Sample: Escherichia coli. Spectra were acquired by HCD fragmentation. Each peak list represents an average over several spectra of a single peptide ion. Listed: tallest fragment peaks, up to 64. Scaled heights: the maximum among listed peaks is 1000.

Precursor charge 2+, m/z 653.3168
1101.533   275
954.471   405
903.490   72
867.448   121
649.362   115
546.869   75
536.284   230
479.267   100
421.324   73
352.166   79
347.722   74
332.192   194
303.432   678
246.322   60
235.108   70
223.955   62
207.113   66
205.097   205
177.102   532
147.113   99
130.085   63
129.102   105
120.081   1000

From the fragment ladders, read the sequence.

With a charge of 2+, the precursor at m/z 653.3168 amounts to 1304.619 Da as a neutral molecule.

y ions read from the C-terminal end; the starting point is water plus a proton (19.018):
y1 147.113: +128.095 = K
y3 332.192: +185.079 = a mass that would fit A + N, or G + Q
y4 479.267: +147.075 = F
y5 536.284: +57.017 = G
y6 649.362: +113.078 = L/I
y? 867.448: +218.086 = a mass that would fit A + F, or A + M(+15.99), or M + S
y? 954.471: +87.023 = S
y? 1101.533: +147.062 = F
Gap between the last y ion and the whole peptide (MH+): 204.09 = a mass that would fit F + G

The b series goes from the N-terminus, and its starting value is a proton (1.007):
b2 205.097: +204.090 = a mass that would fit F + G
b3 352.166: +147.069 = F

Combined: <gap 204.090>FS<gap 218.086>LGF<gap 185.079>K. These steps give only the mass of each gap. Leu and Ile weigh the same, so both are written L.

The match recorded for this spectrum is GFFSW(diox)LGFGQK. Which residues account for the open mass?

- GF: calculated 204.090, observed 204.090
- W(diox): calculated 218.069, observed 218.086
- GQ: calculated 185.080, observed 185.079
Whole peptide: calculated 1304.619 Da, measured 1304.619.

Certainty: confident
Fragment annotation: {"147.113": "y(1)", "332.192": "y(3)", "479.267": "y(4)", "536.284": "y(5)", "649.362": "y(6)", "867.448": "y(7)", "954.471": "y(8)", "1101.533": "y(9)", "205.097": "b(2)", "352.166": "b(3)", "129.102": "y(1)-H2O", "130.085": "y(1)-NH3", "177.102": "a(2)", "207.113": "FS-CO internal", "235.108": "FS internal", "120.081": "Imm-F"}